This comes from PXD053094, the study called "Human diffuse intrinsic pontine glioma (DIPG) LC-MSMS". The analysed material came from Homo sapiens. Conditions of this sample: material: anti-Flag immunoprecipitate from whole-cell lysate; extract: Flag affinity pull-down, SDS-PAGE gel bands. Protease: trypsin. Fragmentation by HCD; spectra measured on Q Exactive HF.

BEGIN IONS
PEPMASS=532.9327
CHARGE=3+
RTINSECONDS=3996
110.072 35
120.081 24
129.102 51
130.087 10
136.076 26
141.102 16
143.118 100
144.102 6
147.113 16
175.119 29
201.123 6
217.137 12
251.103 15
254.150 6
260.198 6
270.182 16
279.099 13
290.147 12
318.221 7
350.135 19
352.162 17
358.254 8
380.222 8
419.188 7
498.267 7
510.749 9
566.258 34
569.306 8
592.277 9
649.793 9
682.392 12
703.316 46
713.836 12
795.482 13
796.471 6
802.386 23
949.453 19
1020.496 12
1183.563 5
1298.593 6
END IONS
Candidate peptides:
  [+57.0215]-LKDYAFVHFEDR [very likely]
Formula: C74H105N19O21
Mass error: +1.9 ppm
Share of listed intensity explained: 72%
Cleavages seen: 11 of 11
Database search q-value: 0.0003
Protein: Heterogeneous nuclear ribonucleoprotein R (HNRNPR, O43390)
Residues: 373-384
Organism: Homo sapiens
Ions assigned:
| m/z | ion |
|---|---|
| 175.119 | y1 |
| 290.147 | y2 |
| 419.188 | y3 |
| 566.258 | y4 |
| 703.316 | y5 |
| 352.162 | y5 2+ |
| 802.386 | y6 |
| 949.453 | y7 |
| 1020.496 | y8 |
| 510.749 | y8 2+ |
| 1183.563 | y9 |
| 592.277 | y9 2+ |
| 1298.593 | y10 |
| 649.793 | y10 2+ |
| 713.836 | y11 2+ |
| 141.102 | b2-H2O 2+ |
| 143.118 | a1 |
| 251.103 | int(DY-CO) |
| 279.099 | int(DY) |
| 350.135 | int(DYA) |
| 110.072 | imm(H) |
| 120.081 | imm(F) |
| 136.076 | imm(Y) |